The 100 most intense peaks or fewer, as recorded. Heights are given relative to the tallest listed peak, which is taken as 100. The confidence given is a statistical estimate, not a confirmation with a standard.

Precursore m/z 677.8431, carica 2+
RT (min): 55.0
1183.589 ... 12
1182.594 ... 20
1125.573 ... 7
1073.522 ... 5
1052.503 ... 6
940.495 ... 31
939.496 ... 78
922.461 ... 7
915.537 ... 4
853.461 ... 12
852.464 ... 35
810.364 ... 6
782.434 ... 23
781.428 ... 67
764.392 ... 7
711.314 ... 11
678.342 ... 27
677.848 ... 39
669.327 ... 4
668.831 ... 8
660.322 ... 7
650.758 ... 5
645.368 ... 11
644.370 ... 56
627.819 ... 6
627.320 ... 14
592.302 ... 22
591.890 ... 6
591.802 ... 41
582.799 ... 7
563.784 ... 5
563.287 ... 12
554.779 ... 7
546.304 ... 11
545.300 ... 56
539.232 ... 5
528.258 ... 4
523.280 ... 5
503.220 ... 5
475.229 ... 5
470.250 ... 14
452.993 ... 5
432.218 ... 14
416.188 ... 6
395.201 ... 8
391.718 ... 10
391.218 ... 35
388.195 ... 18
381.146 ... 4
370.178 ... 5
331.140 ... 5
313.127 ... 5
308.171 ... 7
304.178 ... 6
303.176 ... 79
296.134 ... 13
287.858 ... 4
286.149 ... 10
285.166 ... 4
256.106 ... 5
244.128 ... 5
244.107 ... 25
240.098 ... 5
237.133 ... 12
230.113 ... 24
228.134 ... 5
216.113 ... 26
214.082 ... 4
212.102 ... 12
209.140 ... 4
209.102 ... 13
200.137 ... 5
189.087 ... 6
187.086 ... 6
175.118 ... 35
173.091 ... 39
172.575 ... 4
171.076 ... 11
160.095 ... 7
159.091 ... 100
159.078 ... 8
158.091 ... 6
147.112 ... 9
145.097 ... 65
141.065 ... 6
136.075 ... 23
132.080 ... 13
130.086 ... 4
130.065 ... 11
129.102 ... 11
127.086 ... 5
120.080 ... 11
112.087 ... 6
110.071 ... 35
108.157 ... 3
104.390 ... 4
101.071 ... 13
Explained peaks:
175.118  y1 +R
303.176  y2 +Q
432.218  y3 +E
545.300  y4 +L
644.370  y5 +V
781.428  y6 +H
391.218  y6^2+
852.464  y7 +A
939.496  y8 +S
470.250  y8^2+
1125.573  y9 +W
563.287  y9^2+
1182.594  y10 +G
591.802  y10^2+
627.320  y11^2+ +A
173.091  b2 +TA
230.113  b3 +G
416.188  b4 +W
503.220  b5 +S
711.314  b7 +AH
1052.503  b10 +VLE
158.091  y1-17
285.166  y2-18
286.149  y2-17
764.392  y6-17
922.461  y8-17
554.779  y9-17^2+
582.799  y10-18^2+
212.102  b3-18
145.097  a2
388.195  a4
475.229  a5
668.831  p-18^2+
677.848  p^2+
209.102  internal AH
209.140  internal HV-28
216.113  internal GW-28
237.133  internal HV
244.107  internal GW
296.134  internal SAH
308.171  internal AHV
313.127  internal GWS-18
331.140  internal GWS
395.201  internal SAHV
101.071  immonium Q
110.071  immonium H
112.087  immonium R-17
159.091  immonium W
160.095  immonium W M+1
304.178  y2 M+1
391.718  y6^2+ M+1
546.304  y4 M+1
563.784  y9^2+ M+1
592.302  y10^2+ M+1
627.819  y11^2+ M+1
645.368  y5 M+1
669.327  p-18^2+ M+1
782.434  y6 M+1
853.461  y7 M+1
940.495  y8 M+1
1183.589  y10 M+1
Proposed sequence: TAGWSAHVLEQR (prob. 85%); TAGWSAHVIEQR (prob. 15%)
I/L variants: identical fragment masses.
Formula: C59H91N19O18
Monoisotopic mass: 1353.6789 Da
Precursor mass error: -5.4 ppm
Cleavages seen: 11 of 11
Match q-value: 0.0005

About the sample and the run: enzyme=trypsin. The instrument was Q Exactive, and the fragmentation method was HCD.